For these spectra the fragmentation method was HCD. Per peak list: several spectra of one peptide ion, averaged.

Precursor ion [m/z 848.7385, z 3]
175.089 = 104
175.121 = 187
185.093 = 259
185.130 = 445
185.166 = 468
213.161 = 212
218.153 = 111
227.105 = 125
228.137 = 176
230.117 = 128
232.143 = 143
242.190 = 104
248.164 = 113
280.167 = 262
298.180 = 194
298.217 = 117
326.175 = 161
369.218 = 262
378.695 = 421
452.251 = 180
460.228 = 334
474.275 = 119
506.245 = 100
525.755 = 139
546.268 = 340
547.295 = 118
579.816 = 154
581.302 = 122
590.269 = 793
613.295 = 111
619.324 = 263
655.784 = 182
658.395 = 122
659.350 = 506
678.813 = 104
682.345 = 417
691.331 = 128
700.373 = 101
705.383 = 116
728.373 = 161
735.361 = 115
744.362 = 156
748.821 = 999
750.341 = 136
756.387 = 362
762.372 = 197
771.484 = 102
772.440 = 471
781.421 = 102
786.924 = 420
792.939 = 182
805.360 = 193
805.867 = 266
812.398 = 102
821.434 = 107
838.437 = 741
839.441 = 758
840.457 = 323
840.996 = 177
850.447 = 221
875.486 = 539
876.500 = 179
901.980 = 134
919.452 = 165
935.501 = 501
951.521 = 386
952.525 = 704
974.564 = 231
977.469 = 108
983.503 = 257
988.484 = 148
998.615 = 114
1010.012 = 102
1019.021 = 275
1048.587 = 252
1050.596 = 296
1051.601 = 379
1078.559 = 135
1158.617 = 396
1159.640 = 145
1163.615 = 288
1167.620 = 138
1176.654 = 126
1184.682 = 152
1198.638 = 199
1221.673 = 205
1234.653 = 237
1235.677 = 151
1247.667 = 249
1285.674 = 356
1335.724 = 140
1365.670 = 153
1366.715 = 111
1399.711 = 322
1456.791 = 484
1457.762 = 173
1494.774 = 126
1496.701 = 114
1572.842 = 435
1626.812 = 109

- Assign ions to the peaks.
  175.121 is y1+, 378.695 is b6++, 460.228 is b7++, 506.245 is b4+, 525.755 is b8++, 546.268 is y5+, 590.269 is b9++, 619.324 is b5+, 655.784 is b10++, 659.350 is y6+, 748.821 is b12++, 756.387 is b6+, 772.440 is y7+, 805.360 is b13++, 805.867 is b13++ isotope, 919.452 is b7+, 935.501 is y8+, 1048.587 is y9+, 1163.615 is y10+, 1234.653 is y11+, 1235.677 is y11+ isotope, 1365.670 is y12+

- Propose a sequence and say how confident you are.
  RGYELHYMEMADLYLINGEAR, near certain, 99%

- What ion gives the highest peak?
  m/z 748.821 corresponds to b12++, i.e. the first 12 residues (RGYELHYMEMAD), charge 2+.

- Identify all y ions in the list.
  y1, y5, y6, y7, y8, y9, y10, y11 and y12.

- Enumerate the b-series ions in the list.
  b4, b5, b6, b7, b8, b9, b10, b12 and b13.

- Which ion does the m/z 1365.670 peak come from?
  The ion y12+ accounts for m/z 1365.670: the last 12 residues (MADLYLINGEAR), charge 1+.